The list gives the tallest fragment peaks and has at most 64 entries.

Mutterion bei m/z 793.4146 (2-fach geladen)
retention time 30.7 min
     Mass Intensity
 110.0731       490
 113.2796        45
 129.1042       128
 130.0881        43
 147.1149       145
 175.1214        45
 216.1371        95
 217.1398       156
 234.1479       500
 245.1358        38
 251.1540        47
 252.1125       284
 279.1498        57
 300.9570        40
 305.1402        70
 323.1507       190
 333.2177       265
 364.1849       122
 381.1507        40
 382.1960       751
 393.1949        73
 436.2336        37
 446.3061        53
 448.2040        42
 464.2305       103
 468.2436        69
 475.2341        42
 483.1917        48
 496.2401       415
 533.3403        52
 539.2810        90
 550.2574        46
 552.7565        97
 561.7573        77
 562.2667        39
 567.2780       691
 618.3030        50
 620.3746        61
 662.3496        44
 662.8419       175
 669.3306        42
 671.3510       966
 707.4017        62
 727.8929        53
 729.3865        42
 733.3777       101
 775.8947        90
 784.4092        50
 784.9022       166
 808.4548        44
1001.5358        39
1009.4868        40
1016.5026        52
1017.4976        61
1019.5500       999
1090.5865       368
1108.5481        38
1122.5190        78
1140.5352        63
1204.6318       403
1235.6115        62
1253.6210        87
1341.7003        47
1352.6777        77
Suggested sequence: MIHNAPNTSSSIVSK
Match probability: 99%
Modified residues: none
Share of listed intensity explained: 87%
Backbone bonds with an ion: 13 of 14
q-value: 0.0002
Ion assignments: 110.0731 Imm-H; 129.1042 y1-H2O; 130.0881 y1-NH3; 147.1149 y1; 216.1371 y2-H2O; 217.1398 a2; 234.1479 y2; 245.1358 b2; 251.1540 int IH; 252.1125 int HN; 323.1507 int HNA; 333.2177 y3; 364.1849 b3-H2O; 382.1960 b3; 436.2336 int IHNA; 446.3061 y4; 468.2436 a4; 496.2401 b4; 533.3403 y5; 539.2810 a5; 561.7573 b11-H2O++; 567.2780 b5; 618.3030 b12-H2O++; 620.3746 y6; 662.3496 y13-H2O++; 662.8419 y13-NH3++; 671.3510 y13++; 707.4017 y7; 727.8929 y14++; 784.4092 p-H2O++; 784.9022 p-NH3++; 808.4548 y8; 1001.5358 y10-H2O; 1019.5500 y10; 1090.5865 y11; 1122.5190 b11-H2O; 1140.5352 b11; 1204.6318 y12; 1235.6115 b12-H2O; 1253.6210 b12; 1341.7003 y13; 1352.6777 b13

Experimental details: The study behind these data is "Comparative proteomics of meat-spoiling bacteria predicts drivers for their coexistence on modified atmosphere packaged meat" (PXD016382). Sample details: material: bacterial cells; medium: meat simulation medium; time: exponential growth phase. Peptides were generated by digestion with trypsin. Tandem mass spectra were obtained on Q Exactive HF-X by means of HCD fragmentation.